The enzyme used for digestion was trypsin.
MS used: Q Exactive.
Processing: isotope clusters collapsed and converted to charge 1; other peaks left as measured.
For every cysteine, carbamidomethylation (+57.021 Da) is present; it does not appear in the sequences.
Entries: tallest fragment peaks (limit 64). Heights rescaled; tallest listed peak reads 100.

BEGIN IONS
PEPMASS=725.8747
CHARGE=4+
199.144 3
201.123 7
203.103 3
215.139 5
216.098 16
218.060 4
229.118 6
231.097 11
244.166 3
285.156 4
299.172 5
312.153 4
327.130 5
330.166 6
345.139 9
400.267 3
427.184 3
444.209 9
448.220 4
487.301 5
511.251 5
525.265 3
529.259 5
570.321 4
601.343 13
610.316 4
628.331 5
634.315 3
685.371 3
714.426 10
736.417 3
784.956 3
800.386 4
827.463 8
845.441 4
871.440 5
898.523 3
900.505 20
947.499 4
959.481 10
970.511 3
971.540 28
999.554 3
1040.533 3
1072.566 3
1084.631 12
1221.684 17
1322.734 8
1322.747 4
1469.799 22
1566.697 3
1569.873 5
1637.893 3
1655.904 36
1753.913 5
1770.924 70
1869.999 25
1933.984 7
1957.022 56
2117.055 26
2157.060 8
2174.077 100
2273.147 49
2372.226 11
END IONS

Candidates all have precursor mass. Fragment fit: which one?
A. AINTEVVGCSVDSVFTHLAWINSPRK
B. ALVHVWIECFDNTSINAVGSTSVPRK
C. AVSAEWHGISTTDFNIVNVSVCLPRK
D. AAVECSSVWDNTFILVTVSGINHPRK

Option A.

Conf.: 99%
Fragment matches: 400.267 -> y3 | 487.301 -> y4 | 601.343 -> y5 | 714.426 -> y6 | 900.505 -> y7 | 971.540 -> y8 | 1084.631 -> y9 | 1221.684 -> y10 | 1322.734 -> y11 | 1469.799 -> y12 | 1655.904 -> y14 | 1770.924 -> y15 | 1869.999 -> y16 | 1957.022 -> y17 | 2117.055 -> y18 | 2174.077 -> y19 | 2273.147 -> y20 | 2372.226 -> y21 | 299.172 -> b3 | 529.259 -> b5 | 628.331 -> b6 | 1637.893 -> y14-H2O | 1753.913 -> y15-NH3 | 970.511 -> y17-NH3^2 | 2157.060 -> y19-NH3 | 511.251 -> b5-H2O | 610.316 -> b6-H2O | 199.144 -> internal VV | 201.123 -> internal EV-CO | 203.103 -> internal TE-CO | 216.098 -> internal NT | 218.060 -> internal GC | 229.118 -> internal EV | 231.097 -> internal TE | 312.153 -> internal TEV-H2O | 327.130 -> internal NTE-H2O | 330.166 -> internal TEV | 345.139 -> internal NTE | 444.209 -> internal NTEV